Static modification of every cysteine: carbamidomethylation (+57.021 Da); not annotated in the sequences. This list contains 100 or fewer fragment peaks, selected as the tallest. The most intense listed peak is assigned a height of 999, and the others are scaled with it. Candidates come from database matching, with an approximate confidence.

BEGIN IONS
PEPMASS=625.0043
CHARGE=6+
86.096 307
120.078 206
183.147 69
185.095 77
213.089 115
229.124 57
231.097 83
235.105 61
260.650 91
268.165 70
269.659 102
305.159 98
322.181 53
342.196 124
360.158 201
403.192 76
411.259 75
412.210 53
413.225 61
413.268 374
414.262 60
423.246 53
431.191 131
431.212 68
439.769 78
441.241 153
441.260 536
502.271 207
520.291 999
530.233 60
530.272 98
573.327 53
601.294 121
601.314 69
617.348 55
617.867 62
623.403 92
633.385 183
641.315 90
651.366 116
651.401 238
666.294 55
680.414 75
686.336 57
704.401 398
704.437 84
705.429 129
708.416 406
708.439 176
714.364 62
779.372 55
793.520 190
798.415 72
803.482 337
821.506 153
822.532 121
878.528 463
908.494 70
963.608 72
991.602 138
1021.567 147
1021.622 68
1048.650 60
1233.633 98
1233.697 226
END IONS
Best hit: RGGAVPIGIGIGNADITEMQTISFIPDFAVAIPTFR
Reliability: probable
Molecular formula: C170H270N44O49S
Error: +3.0 ppm
Bond coverage: 14 of 35
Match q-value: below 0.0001
From protein: Collagen alpha-3(VI) chain (COL6A3, P12111)
Location: 1157-1192
Identified fragments:
ion	m/z
y4	520.29
y4++	260.65
y6	704.40
y7	803.48
y9	1021.57
b4	342.20
b5	441.26
b6++	269.66
b7	651.40
b8	708.42
b9	821.51
b9++	411.26
b10	878.53
b10++	439.77
b11	991.60
b12	1048.65
b14	1233.70
b14++	617.35
y2-NH3	305.16
y4-H2O	502.27
b5-H2O	423.25
b7-H2O	633.39
b13-NH3++	573.33
a7	623.40
internal PD	213.09
internal TE	231.10
internal AVP	268.17
internal PDF	360.16
immonium L/I	86.10
immonium F	120.08

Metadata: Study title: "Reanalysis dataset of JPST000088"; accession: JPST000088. The sample under study is from Homo sapiens. The protease used was trypsin. MS used: TripleTOF 5600.